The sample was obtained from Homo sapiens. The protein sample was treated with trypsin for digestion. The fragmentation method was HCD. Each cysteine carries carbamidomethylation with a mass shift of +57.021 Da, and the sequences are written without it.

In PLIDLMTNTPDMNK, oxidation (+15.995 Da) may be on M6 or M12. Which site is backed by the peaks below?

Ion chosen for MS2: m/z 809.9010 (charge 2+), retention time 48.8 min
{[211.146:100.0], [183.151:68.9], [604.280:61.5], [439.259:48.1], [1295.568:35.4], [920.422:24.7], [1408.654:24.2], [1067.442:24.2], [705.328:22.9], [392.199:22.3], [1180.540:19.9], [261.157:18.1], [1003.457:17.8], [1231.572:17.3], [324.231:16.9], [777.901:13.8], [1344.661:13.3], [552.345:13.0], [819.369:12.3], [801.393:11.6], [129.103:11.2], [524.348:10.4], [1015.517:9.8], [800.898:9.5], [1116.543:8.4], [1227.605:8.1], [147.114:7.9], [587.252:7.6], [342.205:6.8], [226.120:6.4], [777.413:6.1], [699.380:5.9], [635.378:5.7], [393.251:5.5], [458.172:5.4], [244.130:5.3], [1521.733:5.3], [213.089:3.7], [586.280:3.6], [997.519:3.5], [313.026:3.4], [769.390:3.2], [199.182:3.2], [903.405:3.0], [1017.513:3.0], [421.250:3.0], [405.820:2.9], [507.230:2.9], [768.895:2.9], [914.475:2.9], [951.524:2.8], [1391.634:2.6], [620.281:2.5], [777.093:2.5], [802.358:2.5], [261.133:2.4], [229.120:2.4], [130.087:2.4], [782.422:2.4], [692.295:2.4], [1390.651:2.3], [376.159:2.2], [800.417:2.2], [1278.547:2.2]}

Agreement with y5 at 604.280, y6 at 705.328 and y8 at 920.422 is found for M6 but not for M12. It is on M6, making the peptide PLIDLM(ox)TNTPDMNK.

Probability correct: 0.99
Peaks accounted for:
* 129.103 = y1-H2O
* 130.087 = y1-NH3
* 147.114 = y1
* 183.151 = a2
* 211.146 = b2
* 213.089 = int. PD
* 229.120 = int. ID
* 244.130 = y2-NH3
* 261.157 = y2
* 324.231 = b3
* 342.205 = int. LID
* 376.159 = int. DLM(ox)
* 392.199 = y3
* 421.250 = b4-H2O
* 439.259 = b4
* 458.172 = int. PDMN
* 507.230 = y4
* 524.348 = a5
* 552.345 = b5
* 587.252 = y5-NH3
* 604.280 = y5
* 635.378 = b6-CH4SO
* 699.380 = b6
* 705.328 = y6
* 777.901 = parent-CH4SO++
* 782.422 = b7-H2O
* 800.898 = parent-H2O++
* 801.393 = parent-NH3++
* 819.369 = y7
* 914.475 = b8
* 920.422 = y8
* 951.524 = b9-CH4SO
* 997.519 = b9-H2O
* 1003.457 = y9-CH4SO
* 1015.517 = b9
* 1116.543 = y10-CH4SO
* 1180.540 = y10
* 1227.605 = b11
* 1231.572 = y11-CH4SO
* 1278.547 = y11-NH3
* 1295.568 = y11
* 1344.661 = y12-CH4SO
* 1390.651 = y12-H2O
* 1391.634 = y12-NH3
* 1408.654 = y12
* 1521.733 = y13